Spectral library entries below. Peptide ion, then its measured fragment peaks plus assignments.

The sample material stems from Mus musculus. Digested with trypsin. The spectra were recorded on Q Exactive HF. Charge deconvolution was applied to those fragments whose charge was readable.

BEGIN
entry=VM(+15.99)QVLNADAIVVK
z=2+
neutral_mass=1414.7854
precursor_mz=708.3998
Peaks
942.5598,100.0 y9
166.0861,89.6
1415.7289,74.8
375.1694,72.7 b3
247.1107,65.1 b2
1169.6923,64.4 y11
829.4774,51.0 y8
1041.6298,46.5 y10
1152.6617,29.8 y11-NH3
1314.6853,28.7
474.2384,25.2 b4
345.2492,22.6 y3
183.1127,21.9 b2-CH4SO
311.1710,21.5 b3-CH4SO
976.4934,21.5
877.4215,19.8
276.1011,17.7 int. M(+15.99)Q
230.0838,16.9
147.1126,16.9 y1
764.3397,15.7
1351.7947,15.4
246.1809,15.3 y2
1104.5471,15.0
529.3694,14.5 y5
446.2427,14.3 a4
715.4338,13.7 y7
200.1394,12.4 int. QV-CO
658.8662,11.1 y12^2+
199.1076,11.0
155.1177,10.8
644.3986,10.7 y6
458.3337,10.5 y4
584.3044,10.2
498.2379,9.9
588.2433,9.8
171.1129,9.4
440.2504,9.0
609.3206,8.0
1151.6763,7.6 y11-H2O
796.4535,7.2
228.1343,6.3 int. QV
1217.6370,6.3
335.1740,5.8
242.1491,5.1
667.8282,4.8
485.2343,4.8
699.8780,4.1
729.5400,3.9
312.1922,3.8
697.3865,3.8
695.3358,3.8
339.2027,3.8
686.3555,3.6
1087.5345,3.5
183.1490,3.4
539.3190,3.4
353.1813,3.3
552.7778,3.2
1028.4456,3.1
248.1392,2.9
1072.5193,2.6
355.2336,2.6
602.2910,2.5
699.8226,2.5
END
Reliability: 0.99

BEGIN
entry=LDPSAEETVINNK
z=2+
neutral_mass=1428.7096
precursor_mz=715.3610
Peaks
1201.6046,100.0 y11
1104.5530,20.1 y10
817.4413,8.6 y7
946.4786,7.5 y8
185.0922,7.0 int. PS
488.2828,6.9 y4
375.1982,6.7 y3
1017.5259,5.7 y9
1407.4814,5.3
921.6126,4.8
1166.5094,4.7
956.5960,4.7
969.0539,4.5
258.1445,4.4
577.7894,4.3
147.1130,4.3 y1
297.7474,4.2
991.0364,4.1
516.1584,4.0
238.1178,4.0
525.9352,3.9
437.7833,3.9
266.3402,3.7
374.8418,3.7
256.1633,3.7
355.1884,3.7
297.9322,3.6
299.1956,3.5
282.1725,3.3
303.1994,3.2
188.8710,3.2
241.3254,3.1
185.1648,3.1
304.6585,3.0
175.1191,3.0
239.5887,3.0
240.1046,3.0
155.6452,2.9
246.8987,2.8
178.5620,2.6
141.7341,2.3
140.0570,2.2
END
Reliability: 0.99